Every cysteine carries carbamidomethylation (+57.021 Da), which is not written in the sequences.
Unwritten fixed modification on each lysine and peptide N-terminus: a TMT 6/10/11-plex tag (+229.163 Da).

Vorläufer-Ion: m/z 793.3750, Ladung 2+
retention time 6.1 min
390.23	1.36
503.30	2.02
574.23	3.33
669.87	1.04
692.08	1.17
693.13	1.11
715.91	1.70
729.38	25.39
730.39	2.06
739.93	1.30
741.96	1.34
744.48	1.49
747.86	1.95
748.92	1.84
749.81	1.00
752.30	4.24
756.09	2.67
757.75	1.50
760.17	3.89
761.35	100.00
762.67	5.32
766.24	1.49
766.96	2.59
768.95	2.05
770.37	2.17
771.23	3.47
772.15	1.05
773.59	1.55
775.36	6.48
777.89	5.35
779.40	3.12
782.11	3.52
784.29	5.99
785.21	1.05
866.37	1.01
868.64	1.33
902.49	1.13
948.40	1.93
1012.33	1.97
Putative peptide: CLAPMM(+15.99)SEVM(+15.99)R, likely; else CLAPM(+15.99)M(+15.99)SEVMR, long shot; else CLAPM(+15.99)MSEVM(+15.99)R, long shot
The doubt is over which residue is modified.
From protein: Trifunctional enzyme subunit alpha, mitochondrial (Hadha, Q8BMS1) | Precursor neutral mass: 1584.735 Da
Interpreted peaks, taking the likeliest candidate:
503.30  b2
574.23  b3

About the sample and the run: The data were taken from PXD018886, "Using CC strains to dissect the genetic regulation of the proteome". The material is from Mus musculus. Experimental condition: material: liver; strain: Collaborative Cross inbred strains (mixed); mixed: 10 Collaborative Cross mice of both sexes plus pooled reference channel. Proteolysis: trypsin. Spectra from Orbitrap Fusion Lumos, fragmentation method CID. MS2 resolution: low (0.5 m/z tolerance).